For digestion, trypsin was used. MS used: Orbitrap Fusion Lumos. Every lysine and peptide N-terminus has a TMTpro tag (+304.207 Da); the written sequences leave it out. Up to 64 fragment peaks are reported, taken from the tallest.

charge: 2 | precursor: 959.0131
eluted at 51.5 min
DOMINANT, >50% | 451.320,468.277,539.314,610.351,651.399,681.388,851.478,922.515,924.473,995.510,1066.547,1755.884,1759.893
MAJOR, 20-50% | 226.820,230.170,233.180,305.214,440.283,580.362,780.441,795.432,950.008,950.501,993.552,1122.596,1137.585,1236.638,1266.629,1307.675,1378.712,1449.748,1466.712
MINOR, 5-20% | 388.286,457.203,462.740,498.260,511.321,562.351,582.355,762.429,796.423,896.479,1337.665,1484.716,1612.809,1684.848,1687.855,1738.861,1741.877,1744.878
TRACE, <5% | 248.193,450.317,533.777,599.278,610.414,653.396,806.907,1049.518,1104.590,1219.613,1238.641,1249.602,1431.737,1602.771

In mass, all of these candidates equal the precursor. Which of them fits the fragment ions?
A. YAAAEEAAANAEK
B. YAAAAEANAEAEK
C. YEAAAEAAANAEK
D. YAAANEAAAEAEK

D - YAAANEAAAEAEK. Tally of matched b and y ions: 14 for A, 18 for B, 8 for C and 24 for D.

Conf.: 99%
Assignments:
305.214 → tag ion
440.283 → a1
451.320 → y1
468.277 → b1
511.321 → a2
539.314 → b2
562.351 → y2-H2O
580.362 → y2
582.355 → a3
610.351 → b3
651.399 → y3
653.396 → a4
681.388 → b4
762.429 → y4-H2O
780.441 → y4
795.432 → b5
851.478 → y5
896.479 → a6
922.515 → y6
924.473 → b6
950.008 → precursor-H2O++
950.501 → precursor-NH3++
993.552 → y7
995.510 → b7
1049.518 → b8-NH3
1066.547 → b8
1104.590 → y8-H2O
1122.596 → y8
1137.585 → b9
1219.613 → y9-NH3
1236.638 → y9
1238.641 → a10
1249.602 → b10-NH3
1266.629 → b10
1307.675 → y10
1337.665 → b11
1378.712 → y11
1431.737 → y12-H2O
1449.748 → y12
1466.712 → b12